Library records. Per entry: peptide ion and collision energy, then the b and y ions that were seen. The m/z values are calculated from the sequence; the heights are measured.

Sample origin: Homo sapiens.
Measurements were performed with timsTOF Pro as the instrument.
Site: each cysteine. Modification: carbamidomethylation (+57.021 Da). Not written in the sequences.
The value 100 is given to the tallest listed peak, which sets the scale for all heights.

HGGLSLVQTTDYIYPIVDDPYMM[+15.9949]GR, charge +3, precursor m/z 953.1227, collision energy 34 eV
385.670 100 y6^2
443.183 70 y7^2
555.283 46 b11^2
565.309 19 b6
636.815 79 b12^2
655.299 77 y11^2
664.378 30 b7
693.357 65 b13^2
736.831 50 y12^2
770.332 30 y6
774.888 39 b14^2
792.436 44 b8
823.415 29 b15^2
893.484 21 b9
929.491 27 b17^2
1000.386 19 y8
1099.455 22 y9
1109.559 33 b11
1212.539 33 y10
1272.622 53 b12
1309.592 23 y11
1385.706 34 b13

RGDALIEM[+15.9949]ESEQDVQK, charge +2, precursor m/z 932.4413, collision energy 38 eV
275.171 100 y2
374.240 39 y3
513.278 38 b5
617.325 36 y5
755.405 24 b7
902.440 77 b8
1247.557 39 b11

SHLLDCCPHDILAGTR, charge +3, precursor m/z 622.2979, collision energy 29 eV
225.098 88 b2
333.188 42 y3
338.182 65 b3
404.225 43 y4
441.743 55 y8^2
490.270 67 y9^2
517.309 78 y5
560.737 64 b9^2
566.293 16 b5
570.285 49 y10^2
618.250 72 b10^2
630.393 36 y6
650.300 93 y11^2
674.792 54 b11^2
707.814 69 y12^2
726.324 30 b6
745.420 44 y7
764.356 100 y13^2
820.898 86 y14^2
882.479 55 y8
886.355 31 b7
979.532 48 y9

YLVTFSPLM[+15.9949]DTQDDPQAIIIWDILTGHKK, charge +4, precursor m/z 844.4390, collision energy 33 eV
277.155 66 b2
477.271 5 b4
549.309 68 y9^2
624.339 45 b5
662.393 71 y11^2
711.371 43 b6
718.935 34 y12^2
818.483 100 y14^2
867.009 50 y15^2
911.531 23 y8
921.508 44 b8
924.523 35 y16^2
982.036 54 y17^2
1046.065 61 y18^2
1096.589 33 y19^2
1154.103 54 y20^2
1210.694 23 y10
1227.620 39 y21^2
1642.730 28 b14

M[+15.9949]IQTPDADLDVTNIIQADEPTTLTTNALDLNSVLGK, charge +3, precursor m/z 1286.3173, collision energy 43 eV
317.218 69 y3
416.287 53 y4
490.233 58 b4
503.319 61 y5
617.362 100 y6
702.313 85 b6
730.446 37 y7
845.473 88 y8
879.486 76 y17^2
958.557 31 y9
1001.461 35 b9
1001.521 46 y19^2
1029.594 72 y10
1037.039 75 y20^2
1143.637 67 y11
1244.684 65 y12
1316.604 20 b12
1345.732 35 y13
1543.731 8 b14

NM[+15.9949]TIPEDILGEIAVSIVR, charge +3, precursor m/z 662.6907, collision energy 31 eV
274.187 25 y2
363.133 44 b3
387.271 35 y3
474.303 68 y4
476.217 47 b4
573.270 26 b5
573.372 47 y5
644.409 100 y6
755.927 25 y14^2
757.493 85 y7
817.340 24 b7
886.536 36 y8
930.424 28 b8
943.557 44 y9
1043.508 28 b9
1056.641 38 y10
1100.529 35 b10
1229.572 21 b11

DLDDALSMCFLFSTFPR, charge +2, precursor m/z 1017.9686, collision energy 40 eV
530.209 73 b5
607.320 67 y5
643.293 100 b6
867.472 71 y7
1014.541 39 y8

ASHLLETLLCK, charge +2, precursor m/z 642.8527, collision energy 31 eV
296.135 52 b3
307.143 50 y2
409.219 59 b4
420.228 100 y3
634.359 8 y5
763.402 40 y6
876.486 73 y7
989.570 65 y8
1138.593 99 b10

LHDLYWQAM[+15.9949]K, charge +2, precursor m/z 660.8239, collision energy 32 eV
251.150 100 b2
365.185 48 y3
366.177 82 b3
479.261 41 b4
493.244 44 y4
642.325 17 b5
679.323 54 y5
842.387 54 y6
955.471 40 y7
956.462 43 b7
1027.500 17 b8
1070.498 50 y8

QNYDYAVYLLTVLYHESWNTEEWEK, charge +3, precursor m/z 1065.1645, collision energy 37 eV
406.172 32 b3
462.235 100 y3
521.199 72 b4
684.262 35 b5
720.320 29 y5
854.368 42 b7
925.423 55 y14^2
1032.489 9 y16^2
1170.563 22 y18^2
1220.097 38 y19^2
1476.192 60 y23^2

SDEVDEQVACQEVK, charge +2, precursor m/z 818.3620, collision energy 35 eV
332.109 62 b3
431.177 37 b4
503.282 38 y4
546.204 50 b5
663.313 49 y5
675.247 59 b6
734.350 43 y6
803.305 100 b7
833.419 35 y7
902.374 36 b8
961.477 6 y8
973.411 29 b9
1090.520 54 y9
1205.547 18 y10
1304.615 10 y11